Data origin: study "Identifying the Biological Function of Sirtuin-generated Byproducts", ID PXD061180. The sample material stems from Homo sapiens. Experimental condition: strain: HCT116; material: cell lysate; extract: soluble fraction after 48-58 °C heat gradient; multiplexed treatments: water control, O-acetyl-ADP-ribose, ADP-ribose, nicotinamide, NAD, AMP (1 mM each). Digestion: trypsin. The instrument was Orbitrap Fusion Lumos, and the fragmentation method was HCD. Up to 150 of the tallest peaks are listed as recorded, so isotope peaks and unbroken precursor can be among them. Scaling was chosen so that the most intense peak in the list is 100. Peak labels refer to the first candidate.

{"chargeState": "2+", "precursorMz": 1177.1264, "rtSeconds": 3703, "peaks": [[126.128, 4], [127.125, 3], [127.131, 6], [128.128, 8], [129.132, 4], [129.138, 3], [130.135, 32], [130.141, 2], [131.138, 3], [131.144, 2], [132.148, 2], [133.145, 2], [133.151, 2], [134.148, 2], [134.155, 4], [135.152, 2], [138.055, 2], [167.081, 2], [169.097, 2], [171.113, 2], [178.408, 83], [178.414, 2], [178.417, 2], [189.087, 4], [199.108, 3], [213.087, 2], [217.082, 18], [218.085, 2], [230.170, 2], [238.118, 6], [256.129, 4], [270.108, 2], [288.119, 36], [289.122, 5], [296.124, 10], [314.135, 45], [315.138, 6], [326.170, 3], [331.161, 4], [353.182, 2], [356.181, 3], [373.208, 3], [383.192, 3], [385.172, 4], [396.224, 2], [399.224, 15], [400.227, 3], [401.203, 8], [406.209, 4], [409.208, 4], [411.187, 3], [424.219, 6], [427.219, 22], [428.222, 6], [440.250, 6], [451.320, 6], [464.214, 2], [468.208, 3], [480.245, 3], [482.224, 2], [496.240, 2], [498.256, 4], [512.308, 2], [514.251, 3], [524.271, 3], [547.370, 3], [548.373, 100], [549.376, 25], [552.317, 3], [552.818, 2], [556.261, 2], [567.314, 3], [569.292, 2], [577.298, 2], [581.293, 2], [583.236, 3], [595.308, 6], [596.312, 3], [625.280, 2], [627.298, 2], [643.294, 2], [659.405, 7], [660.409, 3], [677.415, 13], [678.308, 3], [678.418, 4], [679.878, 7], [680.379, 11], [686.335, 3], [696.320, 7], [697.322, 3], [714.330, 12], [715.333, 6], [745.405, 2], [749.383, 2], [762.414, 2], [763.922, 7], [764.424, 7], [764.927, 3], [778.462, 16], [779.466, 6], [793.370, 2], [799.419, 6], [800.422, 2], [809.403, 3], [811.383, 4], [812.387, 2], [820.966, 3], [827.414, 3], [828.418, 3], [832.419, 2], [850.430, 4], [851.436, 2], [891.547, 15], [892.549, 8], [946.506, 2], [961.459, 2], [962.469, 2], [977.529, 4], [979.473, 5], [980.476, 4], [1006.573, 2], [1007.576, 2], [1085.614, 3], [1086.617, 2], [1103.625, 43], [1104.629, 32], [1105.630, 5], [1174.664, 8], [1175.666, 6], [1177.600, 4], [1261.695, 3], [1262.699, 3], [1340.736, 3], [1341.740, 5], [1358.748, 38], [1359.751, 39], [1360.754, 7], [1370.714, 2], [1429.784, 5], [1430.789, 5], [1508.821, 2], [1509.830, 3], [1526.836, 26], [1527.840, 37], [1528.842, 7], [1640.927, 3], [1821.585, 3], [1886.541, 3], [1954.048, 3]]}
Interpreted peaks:
ion	m/z
y1	451.320
y2	548.373
y3	677.415
y4	778.462
y5	891.547
y6	1006.573
y7	1103.625
y8	1174.664
y9	1261.695
y10	1358.748
y10^2	679.878
y11	1429.784
y12	1526.836
y12^2	763.922
b2	217.082
b3	288.119
b4	401.203
b5	498.256
b7	714.330
b8	827.414
y3-H2O	659.405
y7-H2O	1085.614
y10-H2O	1340.736
y12-H2O	1508.821
b3-H2O	270.108
b4-H2O	383.192
b5-H2O	480.245
b6-H2O	581.293
b7-H2O	696.320
b8-H2O	809.403
a2	189.087
a4	373.208
a7	686.335
a8	799.419
PA internal	169.097
PT-CO internal	171.113
PT internal	199.108
PD internal	213.087
APS-H2O internal	238.118
APS internal	256.129
PTD-H2O internal	296.124
PTD internal	314.135
DLP internal	326.170
PAPS internal	353.182
PAPSA internal	424.219
LPTD internal	427.219
PSAPD internal	468.208
PTDLP internal	524.271
PDLTE internal	556.261
PTDLPA internal	595.308
tag reporter	126.128
tag reporter	127.125
tag reporter	127.131
tag reporter	128.128
tag reporter	129.132
tag reporter	129.138
tag reporter	130.135
tag reporter	130.141
tag reporter	131.138
tag reporter	131.144
tag reporter	132.148
tag reporter	133.145
tag reporter	133.151
tag reporter	134.148
tag reporter	134.155
tag reporter	135.152
b2 iso1	218.085
b3 iso1	289.122
PTD internal iso1	315.138
LPTD internal iso1	428.222
y2 iso1	549.376
PTDLPA internal iso1	596.312
y3-H2O iso1	660.409
y3 iso1	678.418
y10^2 iso1	680.379
b7-H2O iso1	697.322
b7 iso1	715.333
y12^2 iso1	764.424
y12^2 iso2	764.927
y4 iso1	779.466
a8 iso1	800.422
b8 iso1	828.418
y5 iso1	892.549
y6 iso1	1007.576
y7-H2O iso1	1086.617
y7 iso1	1104.629
y7 iso2	1105.630
y8 iso1	1175.666
y9 iso1	1262.699
y10-H2O iso1	1341.740
y10 iso1	1359.751
y10 iso2	1360.754
y11 iso1	1430.789
y12-H2O iso1	1509.830
y12 iso1	1527.840
y12 iso2	1528.842
Plausible peptides: {"SEALPTDLPAPSAPDLTEPK[TMTpro]": "99%"}
Elemental formula: C98[13C]7H170N22[15N]2O36
Calculated mass: 2352.2385 Da
Matched intensity: 78%
Protein: Glucosidase 2 subunit beta (PRKCSH, P14314)
Taxon: Homo sapiens
Precursor neutral mass: 2352.238 Da